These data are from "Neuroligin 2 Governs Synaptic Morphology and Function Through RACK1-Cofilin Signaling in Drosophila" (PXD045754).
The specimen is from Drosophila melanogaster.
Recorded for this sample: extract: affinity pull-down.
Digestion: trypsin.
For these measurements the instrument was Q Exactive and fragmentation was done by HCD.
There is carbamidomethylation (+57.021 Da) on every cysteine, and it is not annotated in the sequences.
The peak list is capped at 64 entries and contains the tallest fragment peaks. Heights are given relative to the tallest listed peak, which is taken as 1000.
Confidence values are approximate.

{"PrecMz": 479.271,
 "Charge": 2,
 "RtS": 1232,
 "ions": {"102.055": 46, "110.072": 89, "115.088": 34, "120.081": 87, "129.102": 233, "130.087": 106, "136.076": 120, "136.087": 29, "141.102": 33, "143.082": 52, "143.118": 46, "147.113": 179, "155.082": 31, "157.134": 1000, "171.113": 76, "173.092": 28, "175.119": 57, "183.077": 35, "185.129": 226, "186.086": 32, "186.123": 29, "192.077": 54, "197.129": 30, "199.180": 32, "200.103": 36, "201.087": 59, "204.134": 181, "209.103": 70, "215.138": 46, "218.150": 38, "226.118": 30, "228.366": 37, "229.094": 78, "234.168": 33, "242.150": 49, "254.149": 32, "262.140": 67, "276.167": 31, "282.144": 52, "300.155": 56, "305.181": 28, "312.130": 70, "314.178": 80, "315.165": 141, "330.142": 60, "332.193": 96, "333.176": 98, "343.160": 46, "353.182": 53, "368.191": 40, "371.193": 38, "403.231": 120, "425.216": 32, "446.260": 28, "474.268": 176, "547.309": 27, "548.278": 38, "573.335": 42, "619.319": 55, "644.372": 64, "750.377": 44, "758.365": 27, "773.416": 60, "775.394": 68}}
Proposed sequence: AIEAVAAQGK
Estimated confidence: confident, 99%
Chemical formula: C41H72N12O14; Calculated monoisotopic mass: 956.5291 Da; Explained intensity: 66%; Bonds covered: 8 of 9; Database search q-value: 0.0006; Residues the ladder does not order: A1-I2
Annotated peaks:
immonium E: 102.055
int(AA-CO): 115.088
y1-H2O: 129.102
y1-NH3: 130.087
int(AA): 143.082
int(AV-CO): 143.118
y1: 147.113
a2: 157.134
int(AV): 171.113
int(EA-CO): 173.092
int(EA-H2O): 183.077
b2: 185.129
int(QG): 186.086
y2-H2O: 186.123
int(AQ): 200.103
int(EA): 201.087
y2: 204.134
int(AVA): 242.150
int(EAV-H2O): 282.144
int(EAV): 300.155
y7-NH3 2+: 314.178
y3-NH3: 315.165
y3: 332.193
int(EAVA): 371.193
y4: 403.231
y5: 474.268
y6: 573.335
y7: 644.372
y8: 773.416
Probable co-eluting peptide: AINNTIADK [z=2] - y2 262.140, y3 333.176, y4 446.260, y5 547.309, y7 775.394